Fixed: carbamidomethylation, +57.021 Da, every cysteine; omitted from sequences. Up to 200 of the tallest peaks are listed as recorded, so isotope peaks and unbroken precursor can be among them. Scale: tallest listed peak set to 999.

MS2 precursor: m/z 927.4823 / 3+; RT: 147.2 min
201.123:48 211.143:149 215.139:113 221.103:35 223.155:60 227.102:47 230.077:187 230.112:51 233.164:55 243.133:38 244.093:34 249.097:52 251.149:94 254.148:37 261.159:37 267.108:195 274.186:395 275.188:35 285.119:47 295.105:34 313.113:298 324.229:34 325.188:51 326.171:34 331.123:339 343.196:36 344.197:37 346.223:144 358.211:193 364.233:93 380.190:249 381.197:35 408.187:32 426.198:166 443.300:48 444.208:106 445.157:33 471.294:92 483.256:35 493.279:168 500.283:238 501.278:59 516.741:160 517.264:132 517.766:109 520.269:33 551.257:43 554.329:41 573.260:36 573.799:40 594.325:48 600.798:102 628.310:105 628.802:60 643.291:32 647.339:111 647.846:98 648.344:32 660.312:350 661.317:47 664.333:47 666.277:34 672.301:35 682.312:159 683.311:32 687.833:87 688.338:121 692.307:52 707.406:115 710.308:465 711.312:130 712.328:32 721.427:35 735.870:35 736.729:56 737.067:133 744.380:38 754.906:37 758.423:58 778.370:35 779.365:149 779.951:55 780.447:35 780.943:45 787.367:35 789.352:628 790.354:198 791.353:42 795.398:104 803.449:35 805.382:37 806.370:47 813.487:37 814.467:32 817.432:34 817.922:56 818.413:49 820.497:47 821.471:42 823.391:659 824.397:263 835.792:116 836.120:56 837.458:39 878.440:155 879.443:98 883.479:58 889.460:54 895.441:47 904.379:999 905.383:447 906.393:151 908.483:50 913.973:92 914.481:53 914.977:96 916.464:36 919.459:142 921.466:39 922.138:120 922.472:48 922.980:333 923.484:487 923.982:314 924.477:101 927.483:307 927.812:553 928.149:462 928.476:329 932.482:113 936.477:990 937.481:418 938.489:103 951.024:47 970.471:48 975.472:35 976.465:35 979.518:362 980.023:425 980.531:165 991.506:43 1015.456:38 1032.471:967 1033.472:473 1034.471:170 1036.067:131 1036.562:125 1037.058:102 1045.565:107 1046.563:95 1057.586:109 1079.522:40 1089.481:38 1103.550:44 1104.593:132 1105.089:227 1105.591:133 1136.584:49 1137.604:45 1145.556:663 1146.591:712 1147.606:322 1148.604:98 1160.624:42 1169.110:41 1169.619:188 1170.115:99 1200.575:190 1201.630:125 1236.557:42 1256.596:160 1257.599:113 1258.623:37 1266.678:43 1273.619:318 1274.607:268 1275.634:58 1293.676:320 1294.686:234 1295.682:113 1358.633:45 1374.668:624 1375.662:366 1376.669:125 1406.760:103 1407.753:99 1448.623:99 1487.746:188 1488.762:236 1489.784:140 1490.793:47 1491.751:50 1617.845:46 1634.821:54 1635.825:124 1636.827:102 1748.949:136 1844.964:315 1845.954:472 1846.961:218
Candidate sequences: {"DNTIEHLLPLFLTQLKDECPEVR": 0.99}
Chemical formula: C123H198N32O39S
Calculated monoisotopic mass: 2779.4215 Da
Mass error: +1.3 ppm
Intensity explained: 78%
Protein match: PPP2R1 (MEDL_18383, A0A8S3R522)
Residues: 360-382
Species: Mytilus edulis
Observed mass: 2779.425 Da
Order taken from the database: D1-N2, P20-E21, V22-R23
Marked peaks:
y7 904.379
b8 936.477
y8 1032.471
y9 1145.556
b7 823.391
y6 789.352
y11 1374.668
parent+++ isotope 927.812
y15++ isotope 923.484
y8 isotope 1033.472
y15 isotope 1845.954
b6 710.308
parent+++ 2nd isotope 928.149
y7 isotope 905.383
y16++ isotope 980.023
b8 isotope 937.481
y2 274.186
y11 isotope 1375.662
y16++ 979.518
y5 660.312
b3 331.123
y15++ 922.980
parent+++ 3rd isotope 928.476
b11 1293.676
y10 1273.619
y15 1844.964
y15++ 2nd isotope 923.982
parent+++ 927.483
b3-H2O 313.113
b7 isotope 824.397
internal IEH 380.190
y4 500.283
y12 isotope 1488.762
b11 isotope 1294.686
y18++ isotope 1105.089
y15 2nd isotope 1846.961
y6 isotope 790.354
internal EH 267.108
internal PLF 358.211
y12 1487.746
b2 230.077
y8 2nd isotope 1034.471
internal IEHL 493.279
b4-H2O 426.198
y16++ 2nd isotope 980.531
y8++ 516.741
y10-NH3 1256.596
a6 682.312
y7 2nd isotope 906.393
internal LP 211.143
b8-NH3 919.459
b13-H2O 1489.784
b15 1748.949
y18++ 2nd isotope 1105.591
b9++ 517.264
y18++ 1104.593
y17++ 1036.067
b6 isotope 711.312
y11 2nd isotope 1376.669
y17++ isotope 1036.562
y11++ isotope 688.338
y10-NH3 isotope 1257.599
internal TI 215.139
b11 2nd isotope 1295.682
b11++ 647.339
b9++ isotope 517.766
b4 444.208
y10-H2O++ 628.310
a7 795.398
b12 1406.760
b8 2nd isotope 938.489
y17++ 2nd isotope 1037.058
y15++ 3rd isotope 924.477
b12 isotope 1407.753
b11++ isotope 647.846
y15-H2O++ 2nd isotope 914.977
internal HL 251.149
internal HLL 364.233
internal LPLF 471.294
y15-H2O++ 913.973
y11++ 687.833
internal HL-CO 223.155
y10-NH3++ 628.802
y13++ 817.922
internal LF-CO 233.164
y13 1634.821
y15-H2O++ isotope 914.481
internal EH-H2O 249.097
b6-H2O 692.307
internal LTQ-H2O 325.188
internal TQ 230.112
a8 908.483
b13-H2O isotope 1490.793
internal PE 227.102
y5 isotope 661.317
b7-NH3 806.370
b14-H2O 1617.845
y6 2nd isotope 791.353
y19++ 1169.110
parent-H2O+++ 921.466
y12++ 744.380
y8-NH3 1015.456
internal IE 243.133
internal LF 261.159
b7-H2O 805.382
internal LTQ 343.196
y2 isotope 275.188
internal IEH isotope 381.197
y4-NH3 483.256
y12-NH3++ 735.870
internal LLP 324.229
internal PEV 326.171
a6 isotope 683.311
y5-NH3 643.291
b11++ 2nd isotope 648.344

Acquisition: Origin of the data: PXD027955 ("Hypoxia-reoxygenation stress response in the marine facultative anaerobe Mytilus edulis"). The specimen is from Mytilus edulis. The sample: material: digestive gland mitochondria; extract: phosphoprotein enrichment; treatment: hypoxia-reoxygenation (10 min anoxia, 15 min reoxygenation). Peptides were produced with trypsin as the protease. Data acquired on Q Exactive.